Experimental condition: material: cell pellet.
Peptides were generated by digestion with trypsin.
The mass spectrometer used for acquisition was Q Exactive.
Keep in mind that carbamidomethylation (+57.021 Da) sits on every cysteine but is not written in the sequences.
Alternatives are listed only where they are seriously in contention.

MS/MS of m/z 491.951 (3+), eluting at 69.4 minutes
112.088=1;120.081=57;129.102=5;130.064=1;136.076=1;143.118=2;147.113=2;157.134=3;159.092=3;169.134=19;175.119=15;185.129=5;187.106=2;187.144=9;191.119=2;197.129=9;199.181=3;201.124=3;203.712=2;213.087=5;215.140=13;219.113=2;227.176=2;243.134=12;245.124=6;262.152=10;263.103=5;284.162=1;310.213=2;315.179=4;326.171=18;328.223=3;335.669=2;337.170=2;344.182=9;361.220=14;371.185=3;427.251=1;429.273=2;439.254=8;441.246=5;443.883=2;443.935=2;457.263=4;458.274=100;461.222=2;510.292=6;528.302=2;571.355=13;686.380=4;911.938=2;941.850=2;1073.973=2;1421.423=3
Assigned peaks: {"112.088": "imm(R-NH3)", "120.081": "imm(F)", "157.134": "int. LA-CO", "169.134": "int. PV-CO", "175.119": "y1", "185.129": "int. LA", "191.119": "int. AF-CO", "197.129": "int. PV", "199.181": "int. IL-CO", "215.140": "a2", "219.113": "int. AF", "227.176": "int. IL", "243.134": "b2", "245.124": "y2-NH3", "262.152": "y2", "263.103": "int. FD", "284.162": "int. PVS", "310.213": "int. IPV", "326.171": "b3-H2O", "328.223": "int. TIL", "344.182": "b3", "361.220": "y3", "429.273": "a4", "439.254": "b4-H2O", "441.246": "y4-NH3", "457.263": "b4", "458.274": "y4", "571.355": "y5", "686.380": "y6"}
Candidate peptides:
  IETILAFDIPVSR [98%]
Molecular formula: C68H112N16O20
Bonds covered: 9 of 12
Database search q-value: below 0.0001